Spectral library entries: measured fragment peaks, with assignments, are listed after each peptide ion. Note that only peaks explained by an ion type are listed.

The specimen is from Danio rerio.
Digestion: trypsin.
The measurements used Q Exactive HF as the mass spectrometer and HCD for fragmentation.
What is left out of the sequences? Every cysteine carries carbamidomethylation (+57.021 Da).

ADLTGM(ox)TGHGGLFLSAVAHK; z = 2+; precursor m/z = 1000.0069
110.072; 98 H immonium,
129.103; 16 y1-H2O+,
147.114; 18 y1+,
266.162; 40 y2-H2O+,
284.172; 100 y2+,
355.209; 85 y3+,
383.194; 11 b4-H2O+,
454.278; 20 y4+,
612.345; 32 y6+,
898.475; 15 y18-NH3++,
900.391; 22 b9+,
991.511; 91 prec-NH3++,
1042.610; 14 y10+,
1043.621; 14 y10+ 13C,
1099.631; 53 y11+,
1100.626; 61 y11+ 13C,
1236.693; 12 y12+,
1274.577; 14 b13+,
1275.590; 16 b13+ 13C,
1293.691; 21 y13+,
1394.761; 20 y14+,
1581.798; 28 y16-NH3+
Confidence: 99%

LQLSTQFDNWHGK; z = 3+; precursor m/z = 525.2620
110.072; 100 H immonium,
120.081; 76 F immonium,
129.103; 13 y1-H2O+,
147.113; 7 y1+,
204.134; 6 y2+,
225.123; 8 b2-NH3+,
242.150; 12 b2+,
610.275; 5 y10++,
756.345; 6 y6+,
903.418; 11 y7+
Confidence: 99%

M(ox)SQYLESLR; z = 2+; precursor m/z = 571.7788
136.076; 96 Y immonium,
175.120; 56 y1+,
207.081; 21 a2+,
363.131; 20 b3+,
375.236; 35 y3+,
504.279; 52 y4+,
563.272; 21 prec-NH3++,
617.364; 83 y5+,
780.425; 100 y6+,
891.464; 22 y7-NH3+,
908.493; 72 y7+,
995.511; 31 y8+
Confidence: 99%

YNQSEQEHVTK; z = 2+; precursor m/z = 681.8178
110.073; 10 H immonium,
129.103; 24 y1-H2O+,
130.087; 7 y1-NH3+,
136.076; 100 Y immonium,
147.113; 27 y1+,
243.110; 12 int NQ,
248.162; 35 y2+,
261.089; 19 b2-NH3+,
278.113; 38 b2+,
347.228; 10 y3+,
406.179; 10 b3+,
484.287; 14 y4+,
534.263; 28 y9-H2O++,
534.755; 27 y9-NH3++,
591.777; 13 y10-NH3++,
600.284; 16 y10++,
613.333; 15 y5+,
673.304; 12 prec-NH3++,
723.378; 7 y6-H2O+,
741.388; 22 y6+,
870.438; 28 y7+,
939.451; 11 y8-H2O+,
957.465; 80 y8+,
1067.500; 13 y9-H2O+,
1068.491; 23 y9-NH3+,
1085.527; 21 y9+
Confidence: 99%

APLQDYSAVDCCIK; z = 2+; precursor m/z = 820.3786
129.102; 94 y1-H2O+,
133.043; 26 C(cam) immonium,
136.076; 57 Y immonium,
141.102; 48 a2+,
147.113; 37 y1+,
169.097; 100 b2+,
525.265; 26 b5+,
580.256; 45 y4+,
695.286; 76 y5+,
811.853; 33 prec-NH3++,
865.394; 44 y7+,
952.424; 76 y8+,
1115.483; 56 y9+,
1230.504; 87 y10+,
1358.570; 34 y11+
Confidence: 99%